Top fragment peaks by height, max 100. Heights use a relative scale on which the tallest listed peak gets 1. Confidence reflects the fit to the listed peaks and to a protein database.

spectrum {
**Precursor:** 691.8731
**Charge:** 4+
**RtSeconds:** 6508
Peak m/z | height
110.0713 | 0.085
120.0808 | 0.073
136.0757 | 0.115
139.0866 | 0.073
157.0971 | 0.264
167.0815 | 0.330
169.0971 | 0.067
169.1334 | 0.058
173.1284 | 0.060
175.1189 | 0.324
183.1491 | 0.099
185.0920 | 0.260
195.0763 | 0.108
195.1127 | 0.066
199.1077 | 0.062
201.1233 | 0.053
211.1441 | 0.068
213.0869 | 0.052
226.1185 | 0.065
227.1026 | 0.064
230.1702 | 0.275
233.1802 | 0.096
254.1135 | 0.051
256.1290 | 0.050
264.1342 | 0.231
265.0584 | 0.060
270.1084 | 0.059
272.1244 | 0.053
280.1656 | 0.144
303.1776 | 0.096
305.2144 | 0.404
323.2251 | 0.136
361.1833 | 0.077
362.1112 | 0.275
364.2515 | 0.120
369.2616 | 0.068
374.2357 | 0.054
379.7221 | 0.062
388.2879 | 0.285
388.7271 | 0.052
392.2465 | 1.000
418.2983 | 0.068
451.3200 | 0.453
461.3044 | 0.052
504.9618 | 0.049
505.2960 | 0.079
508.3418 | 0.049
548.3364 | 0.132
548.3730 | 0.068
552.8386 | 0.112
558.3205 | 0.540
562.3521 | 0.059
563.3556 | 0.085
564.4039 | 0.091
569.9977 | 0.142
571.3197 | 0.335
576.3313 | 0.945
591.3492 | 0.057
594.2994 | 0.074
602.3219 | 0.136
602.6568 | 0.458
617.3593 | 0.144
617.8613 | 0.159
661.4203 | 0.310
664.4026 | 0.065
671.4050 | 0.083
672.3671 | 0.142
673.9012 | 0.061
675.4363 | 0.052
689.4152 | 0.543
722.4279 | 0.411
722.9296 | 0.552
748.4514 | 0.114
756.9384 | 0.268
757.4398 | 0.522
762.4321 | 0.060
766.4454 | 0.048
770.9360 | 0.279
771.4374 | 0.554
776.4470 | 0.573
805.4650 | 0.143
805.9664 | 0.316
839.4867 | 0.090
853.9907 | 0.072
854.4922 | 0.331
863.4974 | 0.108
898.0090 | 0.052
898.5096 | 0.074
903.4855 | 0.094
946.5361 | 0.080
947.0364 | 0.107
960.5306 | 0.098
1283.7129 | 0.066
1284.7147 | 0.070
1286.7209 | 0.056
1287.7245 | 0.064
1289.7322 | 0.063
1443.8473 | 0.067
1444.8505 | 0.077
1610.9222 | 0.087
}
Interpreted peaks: y1 +R 175.1189, y3 +GE 361.1833, y5 +PL 571.3197, y6 +T 672.3671, y7²⁺ +K[+304.2071] 552.8386, y8²⁺ +E 617.3593, y9²⁺ +L 673.9012, y10 +P 1443.8473, y10²⁺ 722.4279, y13³⁺ +PPS[+79.9663] 602.3219, b1 +[+304.2071]-S 392.2465, b3 +PS 576.3313, b4 +L 689.4152, b5 +S 776.4470, b7 +PS 960.5306, y11-H3PO4²⁺ 756.9384, y12-H3PO4²⁺ 805.4650, y13-H3PO4²⁺ 853.9907, b3-H2O 558.3205, b4-H2O 671.4050, a1 364.2515, a2 461.3044, a3 548.3364, a4 661.4203, a5 748.4514, SPS-H2O internal 254.1135, SPS internal 272.1244, PPS[+79.9663] internal 362.1112, LEK[+304.2071] internal 675.4363, whole tag 305.2144, y8²⁺ iso1 617.8613, y10²⁺ iso1 722.9296, y10 iso1 1444.8505
Assignment: [+304.2071]-SPSLSPSPPS[+79.9663]PLEK[+304.2071]TPLGER
Match confidence: 0.99
Modified residues: a TMTpro tag on the N-terminus, phosphorylation on S10 and a TMTpro tag on K14 | Theoretical neutral mass: 2763.4705 Da | Mass error: -2.6 ppm | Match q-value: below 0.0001 | Protein: Microtubule-associated protein 1B (MAP1B, P46821) | Protein positions: 1256-1275 | Organism: Homo sapiens | Order taken from the database: P2-S3, P6-S7, P8-S10, P16-L17, G18-E19

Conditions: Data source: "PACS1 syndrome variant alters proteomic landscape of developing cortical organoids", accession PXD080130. Organism: Homo sapiens. Organoids were sonicated and digested with trypsin on S-Traps, then labelled in five TMTpro 16-plexes with a pooled reference channel. Peptides were split for high-pH reverse-phase fractionation (8 fractions) and Fe-NTA phosphopeptide enrichment (5 fractions), then analysed on an Orbitrap Fusion Lumos. Experimental condition: material: cortical organoids. The enzyme used for digestion was trypsin. Instrument and fragmentation method: Orbitrap Fusion Lumos, HCD.